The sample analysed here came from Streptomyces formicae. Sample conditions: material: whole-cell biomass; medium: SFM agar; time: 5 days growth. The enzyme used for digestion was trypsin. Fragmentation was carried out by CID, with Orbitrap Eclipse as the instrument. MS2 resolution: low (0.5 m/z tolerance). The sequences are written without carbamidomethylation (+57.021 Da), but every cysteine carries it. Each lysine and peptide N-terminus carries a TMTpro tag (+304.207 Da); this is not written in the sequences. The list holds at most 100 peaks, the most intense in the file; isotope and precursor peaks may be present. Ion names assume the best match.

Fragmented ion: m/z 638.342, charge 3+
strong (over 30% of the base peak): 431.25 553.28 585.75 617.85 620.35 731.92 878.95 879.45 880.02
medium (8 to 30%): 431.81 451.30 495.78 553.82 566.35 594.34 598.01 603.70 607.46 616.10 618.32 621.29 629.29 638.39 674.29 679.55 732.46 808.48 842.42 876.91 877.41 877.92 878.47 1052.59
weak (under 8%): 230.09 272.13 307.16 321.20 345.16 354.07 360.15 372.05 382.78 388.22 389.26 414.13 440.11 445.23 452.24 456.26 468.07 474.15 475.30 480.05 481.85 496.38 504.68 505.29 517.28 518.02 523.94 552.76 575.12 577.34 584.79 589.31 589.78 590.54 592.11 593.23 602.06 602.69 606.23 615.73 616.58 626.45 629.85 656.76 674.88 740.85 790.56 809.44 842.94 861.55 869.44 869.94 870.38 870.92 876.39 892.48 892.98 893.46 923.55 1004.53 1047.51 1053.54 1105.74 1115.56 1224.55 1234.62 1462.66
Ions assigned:
| m/z | ion |
|---|---|
| 451.30 | y1 +K |
| 566.35 | y2 +D |
| 679.55 | y3 +L |
| 808.48 | y4 +E |
| 923.55 | y5 +D |
| 1052.59 | y6 +E |
| 1224.55 | y8 +GD |
| 861.55 | b5 |
| 431.25 | b5^2+ |
| 495.78 | b6^2+ +E |
| 553.28 | b7^2+ +D |
| 1234.62 | b8 +E |
| 617.85 | b8^2+ |
| 674.29 | b9^2+ +L |
| 1462.66 | b10 +D |
| 731.92 | b10^2+ |
| 790.56 | y4-18 |
| 452.24 | y1 isotope |
| 809.44 | y4 isotope |
| 1053.54 | y6 isotope |
Sequence: RVEGDEDELDK - secure, 99%
Modifications: only the fixed ones
Calculated mass: 1912.0035 Da
Intensity explained: 30%
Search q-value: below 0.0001
Organism: Streptomyces formicae
Residues the ladder does not order: R1-E3, G4-D5